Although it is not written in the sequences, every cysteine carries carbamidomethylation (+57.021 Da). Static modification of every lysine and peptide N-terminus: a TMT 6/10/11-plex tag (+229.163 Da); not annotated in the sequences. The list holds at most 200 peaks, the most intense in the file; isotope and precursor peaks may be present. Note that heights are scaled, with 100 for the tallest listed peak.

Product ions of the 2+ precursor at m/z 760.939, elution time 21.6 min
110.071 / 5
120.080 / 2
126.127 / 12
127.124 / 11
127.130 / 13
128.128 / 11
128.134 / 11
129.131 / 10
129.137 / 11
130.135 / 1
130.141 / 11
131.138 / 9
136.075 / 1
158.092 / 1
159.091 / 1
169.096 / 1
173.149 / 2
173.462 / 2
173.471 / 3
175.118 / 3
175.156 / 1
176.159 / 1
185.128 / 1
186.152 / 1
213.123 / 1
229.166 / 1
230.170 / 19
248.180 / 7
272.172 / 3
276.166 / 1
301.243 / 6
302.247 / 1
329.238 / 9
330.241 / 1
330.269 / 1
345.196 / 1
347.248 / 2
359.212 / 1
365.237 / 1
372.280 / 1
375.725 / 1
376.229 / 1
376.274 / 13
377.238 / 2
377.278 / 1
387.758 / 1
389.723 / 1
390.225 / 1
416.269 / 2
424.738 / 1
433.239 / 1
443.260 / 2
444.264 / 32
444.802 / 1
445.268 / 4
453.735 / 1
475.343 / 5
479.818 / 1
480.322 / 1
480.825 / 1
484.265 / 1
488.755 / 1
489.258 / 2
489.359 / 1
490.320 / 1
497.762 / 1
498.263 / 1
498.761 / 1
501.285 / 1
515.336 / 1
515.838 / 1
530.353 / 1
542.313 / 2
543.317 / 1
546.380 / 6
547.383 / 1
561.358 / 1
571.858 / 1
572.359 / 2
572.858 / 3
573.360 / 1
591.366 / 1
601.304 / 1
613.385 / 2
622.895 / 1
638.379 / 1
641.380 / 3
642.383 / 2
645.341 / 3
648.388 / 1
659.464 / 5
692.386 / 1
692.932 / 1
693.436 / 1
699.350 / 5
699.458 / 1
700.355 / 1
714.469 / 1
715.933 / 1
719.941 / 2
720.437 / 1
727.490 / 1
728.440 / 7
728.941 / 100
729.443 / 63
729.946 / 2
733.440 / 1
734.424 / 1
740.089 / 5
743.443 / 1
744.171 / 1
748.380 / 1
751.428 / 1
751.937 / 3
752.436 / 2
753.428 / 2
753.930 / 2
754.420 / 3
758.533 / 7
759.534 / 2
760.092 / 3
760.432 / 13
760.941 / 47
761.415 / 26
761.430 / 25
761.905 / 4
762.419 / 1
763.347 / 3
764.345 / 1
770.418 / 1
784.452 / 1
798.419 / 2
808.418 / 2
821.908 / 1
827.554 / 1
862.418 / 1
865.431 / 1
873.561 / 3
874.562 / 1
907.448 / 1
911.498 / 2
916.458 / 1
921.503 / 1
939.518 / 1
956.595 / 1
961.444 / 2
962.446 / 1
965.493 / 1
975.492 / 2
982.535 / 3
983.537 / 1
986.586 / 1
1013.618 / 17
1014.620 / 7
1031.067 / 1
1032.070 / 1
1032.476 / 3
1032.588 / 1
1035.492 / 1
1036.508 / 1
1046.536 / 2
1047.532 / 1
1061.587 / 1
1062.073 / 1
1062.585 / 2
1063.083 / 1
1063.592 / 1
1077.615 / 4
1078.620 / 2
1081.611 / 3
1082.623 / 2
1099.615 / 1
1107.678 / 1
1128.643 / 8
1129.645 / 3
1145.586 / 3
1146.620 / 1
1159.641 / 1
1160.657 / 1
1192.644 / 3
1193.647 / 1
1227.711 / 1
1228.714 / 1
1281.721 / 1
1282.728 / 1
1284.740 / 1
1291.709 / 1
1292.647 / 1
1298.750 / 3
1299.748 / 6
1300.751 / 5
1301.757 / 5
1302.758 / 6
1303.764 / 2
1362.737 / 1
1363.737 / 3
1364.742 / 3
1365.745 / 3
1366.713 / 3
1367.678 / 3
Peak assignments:
m/z 376.274: y1 +K
m/z 475.343: y2 +V
m/z 546.380: y3 +A
m/z 659.464: y4 +L
m/z 758.533: y5 +V
m/z 873.561: y6 +D
m/z 1077.615: y8 +GM(ox)
m/z 1192.644: y9 +N(deam)
m/z 329.238: b1 +V
m/z 444.264: b2 +N(deam)
m/z 501.285: b3 +G
m/z 763.347: b5 +M(ox)D
m/z 862.418: b6 +V
m/z 975.492: b7 +L
m/z 1046.536: b8 +A
m/z 956.595: y7-64
m/z 1013.618: y8-64
m/z 1128.643: y9-64
m/z 699.350: b5-64
m/z 798.419: b6-64
m/z 911.498: b7-64
m/z 982.535: b8-64
m/z 1081.611: b9-64
m/z 301.243: a1
m/z 416.269: a2
m/z 728.941: parent-64^2+
m/z 751.937: parent-18^2+
m/z 760.941: parent^2+
m/z 230.170: cleaved tag
m/z 126.127: reporter
m/z 127.124: reporter
m/z 127.130: reporter
m/z 128.128: reporter
m/z 128.134: reporter
m/z 129.131: reporter
m/z 129.137: reporter
m/z 130.135: reporter
m/z 130.141: reporter
m/z 131.138: reporter
m/z 302.247: a1 isotope
m/z 330.241: b1 isotope
m/z 377.278: y1 isotope
m/z 445.268: b2 isotope
m/z 547.383: y3 isotope
m/z 700.355: b5-64 isotope
m/z 729.443: parent-64^2+ isotope
m/z 729.946: parent-64^2+ 2nd isotope
m/z 752.436: parent-18^2+ isotope
m/z 759.534: y5 isotope
m/z 764.345: b5 isotope
m/z 874.562: y6 isotope
m/z 983.537: b8-64 isotope
m/z 1014.620: y8-64 isotope
m/z 1047.532: b8 isotope
m/z 1078.620: y8 isotope
m/z 1082.623: b9-64 isotope
m/z 1129.645: y9-64 isotope
m/z 1193.647: y9 isotope
Leading candidate: VN(deam)GM(ox)DVLAVK
Match confidence: firm, 99%
Also possible: n/a
Calculated mass: 1519.8686 Da
Share of listed intensity explained: 64%
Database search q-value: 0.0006
Protein: Pyruvate dehydrogenase E1 component subunit alpha, mitochondrial (CTHT_0069820, G0SHF3)
Species: Chaetomium thermophilum
Neutral mass: 1519.863 Da
Order not shown by the fragments: none

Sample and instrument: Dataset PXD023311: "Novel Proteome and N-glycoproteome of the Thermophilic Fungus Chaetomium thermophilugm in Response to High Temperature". Sample species: Thermochaetoides thermophila. Experimental condition: strain: CGMCC 3.17990; material: mycelium; medium: CCM medium; time: 3 days growth; temperature: 30, 50 and 55 °C mixed in one TMT set; fraction: 16. The proteins underwent trypsin digestion. Acquisition: HCD on Q Exactive Plus.